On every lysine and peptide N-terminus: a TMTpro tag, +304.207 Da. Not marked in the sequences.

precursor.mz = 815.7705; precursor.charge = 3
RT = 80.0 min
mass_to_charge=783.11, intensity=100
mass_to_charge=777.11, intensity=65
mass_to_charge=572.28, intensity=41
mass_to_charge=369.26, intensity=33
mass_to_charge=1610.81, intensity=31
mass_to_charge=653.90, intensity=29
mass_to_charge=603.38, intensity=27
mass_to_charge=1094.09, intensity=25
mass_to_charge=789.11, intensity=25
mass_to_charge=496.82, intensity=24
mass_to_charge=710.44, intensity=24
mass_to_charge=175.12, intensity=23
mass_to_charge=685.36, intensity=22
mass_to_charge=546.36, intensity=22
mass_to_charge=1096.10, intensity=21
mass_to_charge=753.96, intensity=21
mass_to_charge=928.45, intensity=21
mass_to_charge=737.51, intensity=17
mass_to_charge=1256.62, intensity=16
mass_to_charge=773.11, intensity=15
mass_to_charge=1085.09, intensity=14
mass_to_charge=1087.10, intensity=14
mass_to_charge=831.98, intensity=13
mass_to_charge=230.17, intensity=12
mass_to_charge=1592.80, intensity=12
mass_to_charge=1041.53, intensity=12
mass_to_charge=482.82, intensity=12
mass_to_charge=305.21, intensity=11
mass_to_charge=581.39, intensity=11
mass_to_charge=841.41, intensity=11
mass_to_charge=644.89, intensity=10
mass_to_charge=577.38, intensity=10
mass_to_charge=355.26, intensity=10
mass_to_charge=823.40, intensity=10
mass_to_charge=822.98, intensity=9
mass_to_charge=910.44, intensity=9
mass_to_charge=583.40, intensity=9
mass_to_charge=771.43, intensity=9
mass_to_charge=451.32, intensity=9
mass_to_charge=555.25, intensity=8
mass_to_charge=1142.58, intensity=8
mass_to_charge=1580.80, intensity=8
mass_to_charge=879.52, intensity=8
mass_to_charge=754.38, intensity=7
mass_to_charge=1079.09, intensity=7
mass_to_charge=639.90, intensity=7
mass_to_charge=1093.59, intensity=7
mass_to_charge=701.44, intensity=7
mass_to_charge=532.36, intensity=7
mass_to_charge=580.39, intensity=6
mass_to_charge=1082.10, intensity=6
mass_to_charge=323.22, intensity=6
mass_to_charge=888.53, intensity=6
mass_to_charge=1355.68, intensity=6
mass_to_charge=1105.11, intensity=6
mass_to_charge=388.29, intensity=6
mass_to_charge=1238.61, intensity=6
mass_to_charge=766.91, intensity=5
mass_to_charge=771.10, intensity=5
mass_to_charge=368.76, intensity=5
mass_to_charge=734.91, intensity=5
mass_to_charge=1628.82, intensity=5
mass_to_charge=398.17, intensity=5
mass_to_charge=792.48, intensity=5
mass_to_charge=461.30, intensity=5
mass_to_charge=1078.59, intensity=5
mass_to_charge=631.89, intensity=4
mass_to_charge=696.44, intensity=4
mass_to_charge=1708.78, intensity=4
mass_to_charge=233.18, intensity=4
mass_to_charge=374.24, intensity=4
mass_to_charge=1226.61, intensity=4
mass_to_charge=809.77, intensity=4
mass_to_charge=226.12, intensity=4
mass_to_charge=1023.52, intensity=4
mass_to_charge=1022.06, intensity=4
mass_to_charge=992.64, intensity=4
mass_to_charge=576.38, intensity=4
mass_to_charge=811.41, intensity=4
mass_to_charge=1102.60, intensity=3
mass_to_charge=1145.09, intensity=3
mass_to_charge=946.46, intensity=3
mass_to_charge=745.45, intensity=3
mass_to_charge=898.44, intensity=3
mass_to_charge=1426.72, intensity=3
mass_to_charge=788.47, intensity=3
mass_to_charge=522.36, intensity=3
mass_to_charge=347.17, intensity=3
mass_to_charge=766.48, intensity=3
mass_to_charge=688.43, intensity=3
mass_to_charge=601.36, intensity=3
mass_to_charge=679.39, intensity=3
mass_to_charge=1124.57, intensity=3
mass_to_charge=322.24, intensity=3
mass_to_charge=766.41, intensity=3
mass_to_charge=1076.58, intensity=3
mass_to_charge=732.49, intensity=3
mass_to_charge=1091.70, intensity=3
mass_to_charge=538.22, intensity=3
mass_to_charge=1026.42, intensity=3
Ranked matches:
1. KPSAVNTLSSS[+79.9663]LPQGDR: 0.85
2. KPSAVNTLSS[+79.9663]SLPQGDR: 0.15
Molecular formula: C89[13C]14H176N25[15N]4O36P | Precursor mass error: -1.0 ppm | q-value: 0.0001 | Observed mass: 2444.290 Da | Order not fixed by the main ion series: P2-S3, S10-S11, P13-Q14, G15-D16
Assignments (best match): 175.12 y(1), 347.17 y(3), 572.28 y(5), 685.36 y(6), 1026.42 y(9), 1708.78 y(16), 737.51 b(1), 369.26 b(1)^2, 461.30 b(3)^2, 992.64 b(4), 496.82 b(4)^2, 1091.70 b(5), 546.36 b(5)^2, 603.38 b(6)^2, 653.90 b(7)^2, 710.44 b(8)^2, 753.96 b(9)^2, 555.25 y(5)-17, 754.38 y(7)-98, 841.41 y(8)-98, 928.45 y(9)-98, 1041.53 y(10)-98, 1142.58 y(11)-98, 1256.62 y(12)-98, 1355.68 y(13)-98, 1426.72 y(14)-98, 1610.81 y(16)-98, 644.89 b(7)-18^2, 701.44 b(8)-18^2, 745.45 b(9)-17^2, 788.47 b(10)-18^2, 831.98 b(11)-98^2, 888.53 b(12)-98^2, 783.11 p-98^3, 809.77 p-18^3, 226.12 internal PQ, 398.17 internal PQGD, 305.21 cleaved tag

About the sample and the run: Proteolysis: trypsin. The fragmentation method was HCD.